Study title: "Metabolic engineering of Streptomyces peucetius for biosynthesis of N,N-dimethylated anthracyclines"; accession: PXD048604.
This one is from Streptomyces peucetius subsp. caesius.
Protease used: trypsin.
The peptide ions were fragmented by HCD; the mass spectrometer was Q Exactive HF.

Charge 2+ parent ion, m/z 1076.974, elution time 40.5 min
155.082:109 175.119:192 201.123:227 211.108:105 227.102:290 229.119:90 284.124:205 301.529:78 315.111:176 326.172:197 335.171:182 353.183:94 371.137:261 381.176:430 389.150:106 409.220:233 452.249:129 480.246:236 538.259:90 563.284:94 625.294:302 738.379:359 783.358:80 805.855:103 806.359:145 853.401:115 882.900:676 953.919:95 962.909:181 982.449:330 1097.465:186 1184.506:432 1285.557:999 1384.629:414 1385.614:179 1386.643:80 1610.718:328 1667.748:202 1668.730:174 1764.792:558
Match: EVC(cam)PGPEVTSDEDISEYAR (firm)
Bonds covered: 15 of 18 | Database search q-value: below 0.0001 | Organism: Streptomyces peucetius | Measured neutral mass: 2151.933 Da
Annotation:
155.082 109 int(PG)
175.119 192 y_1
201.123 227 a_2
211.108 105 b_2-H2O
227.102 290 int(PE)
229.119 90 b_2
284.124 205 int(GPE)
301.529 78 unassigned
315.111 176 int(C(cam)PG)
326.172 197 int(PEV)
335.171 182 unassigned
353.183 94 unassigned
371.137 261 b_3-H2O
381.176 430 int(PGPE)
389.150 106 b_3
409.220 233 y_3
452.249 129 unassigned
480.246 236 int(PGPEV)
538.259 90 y_4
563.284 94 unassigned
625.294 302 y_5
738.379 359 y_6
783.358 80 unassigned
805.855 103 y_14++
806.359 145 y_14++ isotope
853.401 115 y_7
882.900 676 y_16++
953.919 95 y_17-H2O++
962.909 181 y_17++
982.449 330 y_8
1097.465 186 y_9
1184.506 432 y_10
1285.557 999 y_11
1384.629 414 y_12
1385.614 179 unassigned
1386.643 80 unassigned
1610.718 328 y_14
1667.748 202 y_15
1668.730 174 unassigned
1764.792 558 y_16